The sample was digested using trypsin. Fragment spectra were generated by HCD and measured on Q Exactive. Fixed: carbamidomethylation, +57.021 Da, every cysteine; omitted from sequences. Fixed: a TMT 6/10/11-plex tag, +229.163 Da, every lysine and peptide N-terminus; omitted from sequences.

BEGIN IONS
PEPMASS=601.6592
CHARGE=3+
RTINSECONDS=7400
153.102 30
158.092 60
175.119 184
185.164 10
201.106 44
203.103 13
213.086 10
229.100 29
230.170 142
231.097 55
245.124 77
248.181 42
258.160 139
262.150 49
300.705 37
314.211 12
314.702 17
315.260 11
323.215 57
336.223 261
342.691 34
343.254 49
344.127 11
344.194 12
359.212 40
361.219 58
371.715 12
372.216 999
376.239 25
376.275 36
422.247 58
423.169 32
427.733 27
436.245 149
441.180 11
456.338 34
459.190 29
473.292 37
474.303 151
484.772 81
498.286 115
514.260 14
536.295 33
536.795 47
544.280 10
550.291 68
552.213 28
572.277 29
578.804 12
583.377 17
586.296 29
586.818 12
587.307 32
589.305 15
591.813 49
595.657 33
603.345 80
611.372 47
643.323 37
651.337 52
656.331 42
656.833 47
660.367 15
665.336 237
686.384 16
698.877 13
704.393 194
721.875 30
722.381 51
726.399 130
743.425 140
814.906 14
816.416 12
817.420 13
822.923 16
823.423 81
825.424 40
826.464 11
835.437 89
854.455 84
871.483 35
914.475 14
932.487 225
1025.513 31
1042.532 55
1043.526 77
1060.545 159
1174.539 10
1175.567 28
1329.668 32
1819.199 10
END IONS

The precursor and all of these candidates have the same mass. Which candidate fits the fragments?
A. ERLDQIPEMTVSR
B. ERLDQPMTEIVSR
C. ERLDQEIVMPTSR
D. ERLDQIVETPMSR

Which one? B, ERLDQPMTEIVSR.

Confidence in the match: 0.99
Fragment ions:
ion	m/z
y1	175.119
y2	262.150
y3	361.219
y4	474.303
y5	603.345
y6	704.393
y7	835.437
y8	932.487
y9	1060.545
y10	1175.567
b1	359.212
b2^2	258.160
b3^2	314.702
b4	743.425
b4^2	372.216
b5	871.483
b5^2	436.245
b6^2	484.772
b7^2	550.291
b9	1329.668
b9^2	665.336
b10^2	721.875
y1-NH3	158.092
y2-NH3	245.124
y3-NH3	344.194
y6-H2O	686.384
y7-H2O	817.420
y8-H2O	914.475
y9-H2O	1042.532
y9-NH3	1043.526
b2-NH3	498.286
b3-NH3	611.372
b4-NH3	726.399
b5-NH3	854.455
b5-NH3^2	427.733
b8-H2O^2	591.813
b9-H2O^2	656.331
prec-H2O^3	595.657
int PM-CO	201.106
int TE-CO	203.103
int TE-H2O	213.086
int PM	229.100
int TE	231.097
int PMTE	459.190
int PMTEI	572.277
intact tag	230.170
b9-H2O^2 M+1	656.833
b10^2 M+1	722.381